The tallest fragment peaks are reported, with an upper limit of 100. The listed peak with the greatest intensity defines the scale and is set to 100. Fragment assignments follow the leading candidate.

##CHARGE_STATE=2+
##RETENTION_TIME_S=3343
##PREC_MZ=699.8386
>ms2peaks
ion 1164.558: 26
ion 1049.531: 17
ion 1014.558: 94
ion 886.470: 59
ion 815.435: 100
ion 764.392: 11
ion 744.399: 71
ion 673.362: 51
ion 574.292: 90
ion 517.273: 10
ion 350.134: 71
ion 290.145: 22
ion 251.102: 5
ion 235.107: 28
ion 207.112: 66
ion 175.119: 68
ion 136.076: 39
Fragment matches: y1 (175.12), y2 (290.15), y5 (517.27), y6 (574.29), y7 (673.36), y8 (744.40), y9 (815.44), y10 (886.47), y11 (1049.53), y12 (1164.56), b2 (235.11), b3 (350.13), a2 (207.11), Imm-Y (136.08)
Best candidate: SFDYAAAVGGVADR (0.99)
Mods: none
Cleavages seen: 10 of 13
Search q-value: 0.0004
Residues the ladder does not order: S1-F2, G10-A12

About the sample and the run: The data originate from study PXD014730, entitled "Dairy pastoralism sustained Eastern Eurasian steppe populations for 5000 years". The sample: organism: Homo sapiens (ancient); material: dental calculus; extract: demineralized, SP3 protein extraction. Proteolytic enzyme: trypsin. Acquired on Q Exactive.